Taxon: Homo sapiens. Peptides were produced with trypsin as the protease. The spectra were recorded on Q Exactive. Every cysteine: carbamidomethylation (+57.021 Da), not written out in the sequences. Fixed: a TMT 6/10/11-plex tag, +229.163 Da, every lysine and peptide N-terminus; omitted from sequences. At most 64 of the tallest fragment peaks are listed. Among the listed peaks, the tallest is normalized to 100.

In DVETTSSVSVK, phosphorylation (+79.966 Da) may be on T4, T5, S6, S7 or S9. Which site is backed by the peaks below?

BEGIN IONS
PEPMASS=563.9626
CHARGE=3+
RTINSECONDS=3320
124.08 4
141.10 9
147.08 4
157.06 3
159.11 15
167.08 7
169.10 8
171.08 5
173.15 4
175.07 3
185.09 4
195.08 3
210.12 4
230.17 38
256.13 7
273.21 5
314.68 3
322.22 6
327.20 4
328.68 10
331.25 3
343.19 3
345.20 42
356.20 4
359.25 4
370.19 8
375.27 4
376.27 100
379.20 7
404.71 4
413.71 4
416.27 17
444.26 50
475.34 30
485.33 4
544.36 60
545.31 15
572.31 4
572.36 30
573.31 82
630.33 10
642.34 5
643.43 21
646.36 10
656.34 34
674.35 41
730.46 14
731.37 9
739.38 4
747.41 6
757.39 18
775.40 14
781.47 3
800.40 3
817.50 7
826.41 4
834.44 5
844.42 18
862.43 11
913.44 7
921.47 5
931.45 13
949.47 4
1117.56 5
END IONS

Fits S9, not S7: y3 at 642.34 and b7 at 949.47. There is a fit between y3 at 642.34, b6 at 862.43 and b7 at 949.47 and S9, and none between y3 at 642.34, b6 at 862.43 and b7 at 949.47 and S6. For y3 at 642.34, b5 at 775.40 and b6 at 862.43, S9 gives a match and placement on T5 gives none. Site = S9; peptide = DVETTSSVS(ph)VK.

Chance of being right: 0.99
Fragment annotation: 376.27 = y1, 475.34 = y2, 642.34 = y3, 345.20 = b1, 444.26 = b2, 573.31 = b3, 674.35 = b4, 775.40 = b5, 862.43 = b6, 949.47 = b7, 359.25 = y1-17, 544.36 = y3-98, 643.43 = y4-98, 322.22 = y4-98^2+, 730.46 = y5-98, 817.50 = y6-98, 656.34 = b4-18, 757.39 = b5-18, 844.42 = b6-18, 931.45 = b7-18, 416.27 = a2, 545.31 = a3, 646.36 = a4, 747.41 = a5, 834.44 = a6, 921.47 = a7, 147.08 = internal SS-28, 157.06 = internal SS-18, 175.07 = internal SS, 230.17 = tag ion